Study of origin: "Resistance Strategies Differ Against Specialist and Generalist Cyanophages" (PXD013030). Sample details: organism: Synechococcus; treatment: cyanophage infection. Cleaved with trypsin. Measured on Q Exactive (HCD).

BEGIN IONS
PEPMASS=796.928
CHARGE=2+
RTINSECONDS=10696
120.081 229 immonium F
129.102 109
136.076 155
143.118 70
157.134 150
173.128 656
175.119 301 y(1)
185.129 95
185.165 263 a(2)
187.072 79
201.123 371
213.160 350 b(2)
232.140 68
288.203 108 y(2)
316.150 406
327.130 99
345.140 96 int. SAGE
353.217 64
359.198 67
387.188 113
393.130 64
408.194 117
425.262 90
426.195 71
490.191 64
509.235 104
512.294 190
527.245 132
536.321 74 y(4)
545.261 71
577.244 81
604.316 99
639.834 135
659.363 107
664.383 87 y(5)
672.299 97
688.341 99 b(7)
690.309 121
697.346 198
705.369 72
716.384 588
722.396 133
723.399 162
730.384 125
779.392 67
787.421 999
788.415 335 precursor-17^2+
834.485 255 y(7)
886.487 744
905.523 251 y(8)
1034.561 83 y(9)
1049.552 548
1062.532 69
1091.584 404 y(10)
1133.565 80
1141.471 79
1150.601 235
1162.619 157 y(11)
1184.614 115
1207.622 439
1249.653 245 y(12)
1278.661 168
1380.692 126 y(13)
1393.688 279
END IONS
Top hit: VLMSAGEAGLQTFIR, 99%
Elemental formula: C70H117N19O21S; Calculated monoisotopic mass: 1591.8392 Da; Bond coverage: 11 of 14; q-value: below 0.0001; Observed mass: 1591.841 Da